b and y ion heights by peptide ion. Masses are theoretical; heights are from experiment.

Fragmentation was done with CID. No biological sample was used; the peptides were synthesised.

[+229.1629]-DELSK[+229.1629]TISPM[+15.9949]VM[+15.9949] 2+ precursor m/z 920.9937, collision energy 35
345.197 10 b1
412.157 2 y3
474.240 6 b2
509.210 19 y4
566.834 4 b6²⁺
587.324 6 b3
596.242 11 y5
623.376 15 b7²⁺
666.892 26 b8²⁺
674.356 3 b4
684.377 2 y10²⁺
709.326 2 y6
715.419 4 b9²⁺
748.899 1 y11²⁺
788.936 45 b10²⁺
810.374 7 y7
838.471 100 b11²⁺
1031.614 9 b5
1132.661 8 b6
1167.631 2 y8
1245.745 32 b7
1254.663 3 y9
1332.777 59 b8
1367.748 2 y10
1496.790 4 y11

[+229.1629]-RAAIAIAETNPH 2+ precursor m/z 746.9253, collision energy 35
253.130 20 y2
367.172 2 y3
386.271 3 b1
413.279 2 b6²⁺
448.798 3 b7²⁺
468.220 9 y4
513.319 14 b8²⁺
528.346 3 b3
563.843 16 b9²⁺
597.263 6 y5
620.864 100 b10²⁺
641.430 9 b4
668.300 18 y6
669.391 51 b11²⁺
712.467 9 b5
781.384 3 y7
825.551 23 b6
852.421 7 y8
896.588 14 b7
965.505 2 y9
1025.630 27 b8
1036.542 1 y10
1107.579 4 y11
1126.678 11 b9
1240.721 88 b10
1337.774 2 b11

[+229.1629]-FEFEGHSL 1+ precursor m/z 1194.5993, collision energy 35
377.239 4 b1
506.281 31 b2
653.350 28 b3
689.325 6 y6
782.392 85 b4
818.368 9 y7
839.414 58 b5
976.473 100 b6
1063.505 77 b7

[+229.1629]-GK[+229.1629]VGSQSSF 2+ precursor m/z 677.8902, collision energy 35
253.118 2 y2
287.192 3 b1
340.150 1 y3
400.773 11 b4²⁺
444.289 23 b5²⁺
468.209 1 y4
508.319 93 b6²⁺
551.835 100 b7²⁺
555.241 1 y5
595.351 65 b8²⁺
612.262 2 y6
644.450 16 b2
711.331 3 y7
743.518 11 b3
800.539 8 b4
887.571 7 b5
1015.630 9 b6
1068.589 4 y8
1102.662 2 b7

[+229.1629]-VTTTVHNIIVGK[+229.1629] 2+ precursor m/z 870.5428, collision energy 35
329.239 18 b1
376.276 25 y1
430.286 11 b2
433.297 71 y2
434.758 7 b6²⁺
491.780 15 b7²⁺
505.321 4 y7²⁺
531.334 18 b3
532.366 58 y3
548.322 8 b8²⁺
604.864 10 b9²⁺
632.382 45 b4
645.450 70 y4
654.398 3 b10²⁺
655.903 1 y10²⁺
706.427 10 y11²⁺
731.450 80 b5
758.534 28 y5
872.577 3 y6
982.552 35 b7
1009.636 100 y7
1095.636 50 b8
1108.704 27 y8
1208.720 32 b9
1209.752 35 y9
1307.788 34 b10
1310.799 16 y10
1364.810 10 b11
1411.847 31 y11

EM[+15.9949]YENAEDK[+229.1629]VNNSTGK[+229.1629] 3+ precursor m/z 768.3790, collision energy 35
277.085 5 b2
311.192 2 y4²⁺
368.214 2 y5²⁺
376.276 18 y1
425.235 9 y6²⁺
433.297 70 y2
440.149 4 b3
474.769 5 y7²⁺
534.345 62 y3
569.191 9 b4
621.377 57 y4
653.398 30 y8²⁺
678.303 29 b9²⁺
683.234 9 b5
710.912 38 y9²⁺
727.837 82 b10²⁺
735.420 88 y5
754.271 25 b6
775.433 39 y10²⁺
784.859 7 b11²⁺
810.951 43 y11²⁺
841.880 23 b12²⁺
849.463 100 y6
867.973 77 y12²⁺
883.314 5 b7
885.396 20 b13²⁺
932.494 25 y13²⁺
935.920 14 b14²⁺
948.531 21 y7
964.431 7 b15²⁺
998.341 9 b8
1014.026 46 y14²⁺
1454.667 4 b10

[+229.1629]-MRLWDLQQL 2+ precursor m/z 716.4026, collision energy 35
260.160 3 y2
361.211 2 b1
388.219 1 y3
408.741 4 b4²⁺
466.255 100 b5²⁺
501.303 3 y4
517.312 5 b2
522.797 14 b6²⁺
586.826 68 b7²⁺
616.330 1 y5
630.396 4 b3
650.855 88 b8²⁺
802.409 1 y6
816.475 10 b4
915.493 6 y7
931.502 39 b5
1044.586 14 b6
1071.595 4 y8
1172.645 31 b7
1300.703 1 b8

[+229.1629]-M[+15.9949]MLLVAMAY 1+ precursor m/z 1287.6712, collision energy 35
508.246 4 b2
621.330 10 b3
734.414 31 b4
833.483 58 b5
904.520 70 b6
1035.560 75 b7
1106.597 100 b8

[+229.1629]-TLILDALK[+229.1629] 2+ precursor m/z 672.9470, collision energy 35
331.218 14 b1
376.276 31 y1
444.302 26 b2
489.360 16 y2
557.386 48 b3
560.397 100 y3
785.497 76 b5
788.508 34 y5
856.534 17 b6
901.592 19 y6
969.618 14 b7
1014.676 13 y7

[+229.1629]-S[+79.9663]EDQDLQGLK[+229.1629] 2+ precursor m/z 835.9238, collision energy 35
376.276 2 y1
546.381 2 y3
641.238 3 b3
674.440 1 y4
787.524 100 y5
884.324 3 b5
1030.609 3 y7
1125.466 1 b7
1295.572 2 b9